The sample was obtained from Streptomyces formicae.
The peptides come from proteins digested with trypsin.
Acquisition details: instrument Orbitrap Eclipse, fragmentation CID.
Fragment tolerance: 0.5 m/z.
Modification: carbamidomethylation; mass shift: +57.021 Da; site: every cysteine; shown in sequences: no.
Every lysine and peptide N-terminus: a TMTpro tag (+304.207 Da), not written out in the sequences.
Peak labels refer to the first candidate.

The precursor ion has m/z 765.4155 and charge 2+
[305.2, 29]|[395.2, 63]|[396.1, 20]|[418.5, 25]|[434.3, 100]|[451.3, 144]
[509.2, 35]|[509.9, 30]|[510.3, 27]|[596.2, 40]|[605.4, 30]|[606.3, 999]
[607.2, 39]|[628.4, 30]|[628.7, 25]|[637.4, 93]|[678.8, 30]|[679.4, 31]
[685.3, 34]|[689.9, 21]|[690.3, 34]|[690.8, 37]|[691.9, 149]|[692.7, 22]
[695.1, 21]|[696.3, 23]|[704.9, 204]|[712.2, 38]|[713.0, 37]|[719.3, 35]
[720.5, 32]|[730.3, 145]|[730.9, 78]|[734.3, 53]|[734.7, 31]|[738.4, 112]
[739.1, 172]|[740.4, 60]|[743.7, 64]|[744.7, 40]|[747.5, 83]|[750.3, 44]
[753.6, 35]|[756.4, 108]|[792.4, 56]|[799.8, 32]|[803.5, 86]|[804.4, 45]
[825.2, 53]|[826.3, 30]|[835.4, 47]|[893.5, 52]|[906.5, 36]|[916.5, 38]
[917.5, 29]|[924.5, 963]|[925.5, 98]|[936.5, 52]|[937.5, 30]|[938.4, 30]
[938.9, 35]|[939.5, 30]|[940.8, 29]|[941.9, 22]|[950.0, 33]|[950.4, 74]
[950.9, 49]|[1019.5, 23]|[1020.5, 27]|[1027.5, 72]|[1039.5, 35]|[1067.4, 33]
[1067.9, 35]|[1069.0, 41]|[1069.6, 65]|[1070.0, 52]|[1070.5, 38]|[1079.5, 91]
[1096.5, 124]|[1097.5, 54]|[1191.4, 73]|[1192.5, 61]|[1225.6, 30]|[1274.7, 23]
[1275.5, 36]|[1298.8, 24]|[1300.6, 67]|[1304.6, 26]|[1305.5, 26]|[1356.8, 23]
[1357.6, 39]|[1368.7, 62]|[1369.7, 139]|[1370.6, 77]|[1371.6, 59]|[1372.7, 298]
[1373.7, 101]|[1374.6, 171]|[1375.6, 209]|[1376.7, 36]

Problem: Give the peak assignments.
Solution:
ion	m/z
y1	451.3
y2	637.4
y3	738.4
y4	924.5
y5	1039.5
y6	1096.5
b1	434.3
b3	606.3
b4	792.4
b5	893.5
b6	1079.5
y4-H2O	906.5
precursor-H2O^2	756.4
b3 isotope	607.2
y4 isotope	925.5
y6 isotope	1097.5

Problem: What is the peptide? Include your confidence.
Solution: EGDWTWK [0.99]

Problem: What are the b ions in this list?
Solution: b1, b3, b4, b5 and b6.

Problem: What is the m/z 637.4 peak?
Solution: The peak at m/z 637.4 is y2: the last 2 residues (WK), charge 1+.